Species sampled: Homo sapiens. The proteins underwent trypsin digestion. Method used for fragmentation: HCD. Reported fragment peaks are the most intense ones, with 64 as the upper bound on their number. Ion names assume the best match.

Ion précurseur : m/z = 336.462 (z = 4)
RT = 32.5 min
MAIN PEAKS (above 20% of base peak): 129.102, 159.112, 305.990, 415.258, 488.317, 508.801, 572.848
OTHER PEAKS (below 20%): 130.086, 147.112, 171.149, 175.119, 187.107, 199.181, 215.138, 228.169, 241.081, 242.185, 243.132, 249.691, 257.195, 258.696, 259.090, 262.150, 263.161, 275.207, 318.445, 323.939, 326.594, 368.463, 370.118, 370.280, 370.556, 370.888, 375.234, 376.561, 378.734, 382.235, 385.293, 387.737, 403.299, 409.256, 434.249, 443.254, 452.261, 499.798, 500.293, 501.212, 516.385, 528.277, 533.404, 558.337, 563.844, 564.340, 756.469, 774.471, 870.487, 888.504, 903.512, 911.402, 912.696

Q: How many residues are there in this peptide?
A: Peptide length = 11 residues.

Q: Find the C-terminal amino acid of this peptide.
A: That is lysine (K).

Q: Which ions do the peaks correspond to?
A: y1-H2O = 129.102, y8++ = 508.801, y10+++ = 415.258, y9++ = 572.848, y8-H2O++ = 499.798, y6 = 774.471, y4++ = 258.696, y8-NH3++ = 500.293, y7 = 903.512, y9+++ = 382.235, y9-NH3++ = 564.340, a2 = 171.149, y7-H2O++ = 443.254, y7++ = 452.261, y9-H2O++ = 563.844, y1 = 147.112, y2-H2O = 257.195, y2 = 275.207, y1-NH3 = 130.086, y6++ = 387.737, y6-H2O++ = 378.734, y3 = 403.299, y4 = 516.385, y3-H2O = 385.293, int(LKK) = 370.280

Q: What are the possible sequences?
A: VVKLEEELKKK
Chance of being right: 99%

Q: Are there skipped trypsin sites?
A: 3, on the C-terminal side of K3, K9 and K10.

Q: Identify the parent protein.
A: Angiomotin (AMOT, Q4VCS5), residues 586 to 596.